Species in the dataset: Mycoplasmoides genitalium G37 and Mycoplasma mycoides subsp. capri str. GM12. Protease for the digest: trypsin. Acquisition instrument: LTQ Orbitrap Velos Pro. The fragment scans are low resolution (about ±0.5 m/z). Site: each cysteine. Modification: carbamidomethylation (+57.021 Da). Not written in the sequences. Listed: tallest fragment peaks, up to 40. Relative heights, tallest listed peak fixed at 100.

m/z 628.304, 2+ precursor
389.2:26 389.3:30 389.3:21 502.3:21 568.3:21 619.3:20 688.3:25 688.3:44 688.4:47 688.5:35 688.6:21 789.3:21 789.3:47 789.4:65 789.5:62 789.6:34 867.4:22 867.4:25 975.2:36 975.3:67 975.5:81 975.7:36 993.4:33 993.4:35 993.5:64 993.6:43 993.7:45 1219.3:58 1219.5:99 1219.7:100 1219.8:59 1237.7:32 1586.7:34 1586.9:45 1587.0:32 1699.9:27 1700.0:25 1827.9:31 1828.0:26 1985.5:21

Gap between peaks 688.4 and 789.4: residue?
That is a gap of 101.0, so it matches threonine (T) (residue mass 101.0).

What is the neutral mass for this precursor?
It comes to 1254.593 Da, via (m/z − 1.00728) × 2.

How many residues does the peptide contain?
11 residues.

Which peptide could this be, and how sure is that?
{"DFGM(+15.99)TGEITLR": "confident"}

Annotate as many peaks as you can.
| m/z | ion |
|---|---|
| 389.3 | y3 |
| 502.3 | y4 |
| 688.4 | y6 |
| 789.4 | y7 |
| 993.5 | y9 |
| 568.3 | b5 |
| 867.4 | b8 |
| 619.3 | parent-H2O++ |

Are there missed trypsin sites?
The peptide contains none.